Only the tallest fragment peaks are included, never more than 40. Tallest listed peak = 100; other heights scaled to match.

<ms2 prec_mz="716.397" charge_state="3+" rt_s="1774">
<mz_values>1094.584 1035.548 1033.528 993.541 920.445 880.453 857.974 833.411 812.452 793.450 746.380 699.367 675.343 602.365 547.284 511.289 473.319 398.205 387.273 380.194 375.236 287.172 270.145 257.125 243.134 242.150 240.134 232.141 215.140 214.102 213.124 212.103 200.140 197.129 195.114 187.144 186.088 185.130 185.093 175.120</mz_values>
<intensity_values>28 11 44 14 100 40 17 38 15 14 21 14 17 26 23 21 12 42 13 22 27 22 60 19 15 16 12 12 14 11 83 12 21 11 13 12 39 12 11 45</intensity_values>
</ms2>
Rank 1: AKEQIEILQTLYDEKIGR (secure, 99%)
Mods: none
Formula: C95H159N25O31
Bond coverage: 10 of 17
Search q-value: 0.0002
Observed mass: 2146.169 Da
Residues whose order the peaks leave open: A1-K2, E3-E6, L8-Q9, Y12-D13, K15-I16
Peak annotations: y1 = 175.120, b2 = 200.140, y2 = 232.141, y4 = 473.319, y5 = 602.365, b6 = 699.367, b7 = 812.452, y7 = 880.453, y8 = 993.541, y9 = 1094.584

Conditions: The specimen is from Nitrospira moscoviensis. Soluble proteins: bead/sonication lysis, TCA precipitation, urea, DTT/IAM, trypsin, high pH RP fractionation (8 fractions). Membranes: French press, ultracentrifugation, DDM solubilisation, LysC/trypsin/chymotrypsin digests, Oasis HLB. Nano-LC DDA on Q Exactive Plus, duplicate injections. Recorded for this sample: strain: M-1; genome: NZ_CP011801.1; material: cells; medium: NOB mineral salts medium with nitrite; setting: membrane bioreactor, steady state; extract: membrane protein fraction (DDM solubilised). The sample was digested using trypsin.